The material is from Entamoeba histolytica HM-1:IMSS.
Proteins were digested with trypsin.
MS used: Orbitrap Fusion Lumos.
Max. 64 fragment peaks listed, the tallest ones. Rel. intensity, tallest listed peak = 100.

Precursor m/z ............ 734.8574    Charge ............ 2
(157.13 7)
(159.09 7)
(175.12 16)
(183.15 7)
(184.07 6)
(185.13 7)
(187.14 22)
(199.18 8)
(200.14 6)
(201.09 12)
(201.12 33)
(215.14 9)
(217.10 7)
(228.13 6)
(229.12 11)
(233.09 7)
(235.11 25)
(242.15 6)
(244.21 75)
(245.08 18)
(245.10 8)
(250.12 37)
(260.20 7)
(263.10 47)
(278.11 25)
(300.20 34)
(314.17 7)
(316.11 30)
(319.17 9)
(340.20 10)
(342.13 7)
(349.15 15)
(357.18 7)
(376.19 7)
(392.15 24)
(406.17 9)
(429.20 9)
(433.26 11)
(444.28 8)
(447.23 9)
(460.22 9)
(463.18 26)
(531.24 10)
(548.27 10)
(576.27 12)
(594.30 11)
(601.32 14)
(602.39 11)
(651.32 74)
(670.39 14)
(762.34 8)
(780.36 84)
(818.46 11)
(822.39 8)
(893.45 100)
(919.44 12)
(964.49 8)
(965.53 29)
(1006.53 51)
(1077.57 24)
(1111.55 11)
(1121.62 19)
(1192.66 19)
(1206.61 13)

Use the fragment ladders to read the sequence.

At charge 2+, a precursor m/z of 734.8574 gives a neutral mass of 1467.700 Da.

y series, read from the C-terminus, beginning at water plus a proton (19.018):
y1 175.12: +156.10 = R
y3 319.17: +144.05 = a gap that fits G + S (order open)
y4 447.23: +128.06 = Q
y5 594.30: +147.07 = F
y6 651.32: +57.02 = G
y7 780.36: +129.04 = E
y8 893.45: +113.09 = L/I
y9 1006.53: +113.08 = L/I
y10 1077.57: +71.04 = A
y11 1206.61: +129.04 = E
Remaining mass between the last y ion and MH+: 262.10 = a gap that fits D + F, or M + M (order open)

Series: b; read from: N-terminus; start: a proton (1.007):
b2 263.10: +262.09 = a gap that fits D + F, or M + M (order open)
b3 392.15: +129.05 = E
b4 463.18: +71.03 = A
b5 576.27: +113.09 = L/I

What the steps support is <262.09>EALLEGFQ<144.05>R; they leave the rest open. L = Leu or Ile.

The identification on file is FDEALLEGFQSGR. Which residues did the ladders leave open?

262.09 = FD (calculated 262.095)
144.05 = SG (calculated 144.053)
Total: 1467.699 Da calculated, 1467.700 Da from the precursor.

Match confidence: confident
Fragment annotation: y8 at 893.45, y7 at 780.36, y6 at 651.32, y9 at 1006.53, b2 at 263.10, internal-DEA at 316.11, b4 at 463.18, a2 at 235.11, b3 at 392.15, y10 at 1077.57, internal-DE at 245.08, y1 at 175.12, y11 at 1206.61, internal-EA at 201.09, b5 at 576.27, y5 at 594.30, a5 at 548.27, y3 at 319.17, y4 at 447.23, internal-DEAL at 429.20, b2-H2O at 245.10, internal-AL at 185.13, internal-AL-CO at 157.13, internal-EAL at 314.17